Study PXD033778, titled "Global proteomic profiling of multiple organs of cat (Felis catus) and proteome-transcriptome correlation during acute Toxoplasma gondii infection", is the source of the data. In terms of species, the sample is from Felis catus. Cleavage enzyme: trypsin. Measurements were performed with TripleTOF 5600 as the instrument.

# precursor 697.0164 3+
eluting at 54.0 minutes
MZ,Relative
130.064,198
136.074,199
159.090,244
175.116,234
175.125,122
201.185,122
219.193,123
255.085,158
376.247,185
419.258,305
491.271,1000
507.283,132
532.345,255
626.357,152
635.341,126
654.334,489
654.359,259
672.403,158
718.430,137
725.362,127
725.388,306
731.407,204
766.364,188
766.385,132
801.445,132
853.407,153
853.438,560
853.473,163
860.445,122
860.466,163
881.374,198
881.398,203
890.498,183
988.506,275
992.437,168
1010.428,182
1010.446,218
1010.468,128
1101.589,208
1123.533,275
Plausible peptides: {"(+304.21)-ADYAQLLEDMQNAFR": "secure, 99%"}
Mods: an iTRAQ 8-plex tag on the N-terminus
Theoretical neutral mass: 2088.0253 Da
Explained intensity: 47%
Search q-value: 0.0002
Protein: V-type proton ATPase catalytic subunit A (ATP6V1A, A0ABI7XGE4)
Residues: 600-614
Order taken from the database: M10-F14
Fragment assignments: imm Y 136.074, y1 175.116, b1 376.247, b2 491.271, a3 626.357, b3 654.334, b4 725.388, y6 766.364, b5 853.438, y7 881.398, y8-H2O 992.437, y8 1010.428, y9 1123.533